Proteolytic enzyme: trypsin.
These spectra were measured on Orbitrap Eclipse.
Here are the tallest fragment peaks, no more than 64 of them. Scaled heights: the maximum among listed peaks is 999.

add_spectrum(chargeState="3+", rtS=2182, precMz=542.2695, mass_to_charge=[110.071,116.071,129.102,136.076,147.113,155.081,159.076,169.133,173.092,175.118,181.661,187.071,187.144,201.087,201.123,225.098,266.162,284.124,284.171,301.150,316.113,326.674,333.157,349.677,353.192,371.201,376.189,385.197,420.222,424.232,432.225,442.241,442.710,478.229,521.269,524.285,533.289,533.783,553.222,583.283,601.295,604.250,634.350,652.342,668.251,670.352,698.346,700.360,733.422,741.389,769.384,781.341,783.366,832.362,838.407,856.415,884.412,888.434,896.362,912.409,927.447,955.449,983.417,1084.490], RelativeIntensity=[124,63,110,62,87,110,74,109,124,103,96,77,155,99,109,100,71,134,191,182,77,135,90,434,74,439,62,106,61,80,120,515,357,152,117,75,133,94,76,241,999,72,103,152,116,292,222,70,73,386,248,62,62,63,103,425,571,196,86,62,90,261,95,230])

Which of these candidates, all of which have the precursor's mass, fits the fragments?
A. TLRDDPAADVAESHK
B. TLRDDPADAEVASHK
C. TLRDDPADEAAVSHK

B; TLRDDPADAEVASHK. For the b and y ions, the match counts are 14 for A, 19 for B and 15 for C.

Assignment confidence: 99%
Annotated peaks: 110.071 H immonium | 129.102 y1-18 | 147.113 y1 | 159.076 internal-AS | 173.092 internal-AE-28 | 187.071 internal-AD | 187.144 a2 | 201.087 internal-AE | 225.098 internal-SH | 266.162 y2-18 | 284.124 internal-DPA | 284.171 y2 | 301.150 b5(2+) | 316.113 internal-DAE | 326.674 y6-18(2+) | 349.677 b6(2+) | 353.192 y3-18 | 371.201 y3 | 376.189 b7-18(2+) | 385.197 b7(2+) | 424.232 y4-18 | 442.241 y4 | 442.710 b8(2+) | 478.229 b9(2+) | 524.285 y5-17 | 583.283 b5-18 | 601.295 b5 | 652.342 y6-18 | 670.352 y6 | 698.346 b6 | 741.389 y7 | 769.384 b7 | 838.407 y8-18 | 856.415 y8 | 884.412 b8 | 927.447 y9 | 955.449 b9 | 1084.490 b10